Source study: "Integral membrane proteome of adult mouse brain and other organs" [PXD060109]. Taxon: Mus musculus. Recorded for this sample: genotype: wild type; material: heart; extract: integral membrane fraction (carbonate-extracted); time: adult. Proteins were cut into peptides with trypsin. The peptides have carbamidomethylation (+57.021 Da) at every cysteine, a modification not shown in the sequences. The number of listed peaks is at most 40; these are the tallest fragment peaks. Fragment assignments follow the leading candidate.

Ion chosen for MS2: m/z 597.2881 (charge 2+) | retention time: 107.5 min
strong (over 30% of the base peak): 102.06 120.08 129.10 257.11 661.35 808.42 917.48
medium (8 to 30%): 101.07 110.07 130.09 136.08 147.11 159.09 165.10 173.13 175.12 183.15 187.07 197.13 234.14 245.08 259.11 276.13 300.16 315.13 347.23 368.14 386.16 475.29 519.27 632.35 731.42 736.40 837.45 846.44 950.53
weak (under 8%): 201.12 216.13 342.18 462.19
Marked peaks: 101.07 imm. Q | 102.06 imm. E | 120.08 imm. F | 129.10 y_1-H2O | 130.09 y_1-NH3 | 147.11 y_1 | 173.13 internal LS-CO | 187.07 internal GE | 201.12 internal LS | 216.13 y_2-H2O | 234.14 y_2 | 245.08 internal DE | 257.11 b_2 | 315.13 internal GEQ | 347.23 y_3 | 368.14 b_3-H2O | 386.16 b_3 | 462.19 internal FGEQ | 475.29 y_4 | 661.35 y_6 | 808.42 y_7
Interpretation: (fo)-LDEFGEQLSK (confidence 85%)
Mods: formylation on the N-terminus
Theoretical neutral mass: 1192.5612 Da
Precursor error: +0.4 ppm
Cleavages seen: 7 of 9